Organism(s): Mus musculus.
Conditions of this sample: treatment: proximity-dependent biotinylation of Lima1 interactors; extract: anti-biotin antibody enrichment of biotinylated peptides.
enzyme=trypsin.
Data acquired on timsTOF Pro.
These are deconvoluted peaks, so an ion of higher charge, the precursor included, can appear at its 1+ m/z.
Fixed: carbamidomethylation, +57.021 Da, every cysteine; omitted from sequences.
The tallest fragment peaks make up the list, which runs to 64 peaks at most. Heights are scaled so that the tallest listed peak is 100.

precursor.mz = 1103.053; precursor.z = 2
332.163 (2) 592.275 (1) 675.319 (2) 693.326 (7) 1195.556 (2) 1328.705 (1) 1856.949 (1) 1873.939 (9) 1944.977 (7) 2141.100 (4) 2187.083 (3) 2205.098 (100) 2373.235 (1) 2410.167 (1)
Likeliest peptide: LM(ox)APYTPFLTELM(ox)YQNLK, probability 60% or something else, probability 40%
Neutral mass: 2204.091 Da
What each peak is:
332.163 (2) [b3] 592.275 (1) [b5] 675.319 (2) [b6-H2O] 693.326 (7) [b6] 1195.556 (2) [n/a] 1328.705 (1) [n/a] 1856.949 (1) [n/a] 1873.939 (9) [y15] 1944.977 (7) [y16] 2141.100 (4) [n/a] 2187.083 (3) [n/a] 2205.098 (100) [precursor] 2373.235 (1) [n/a] 2410.167 (1) [n/a]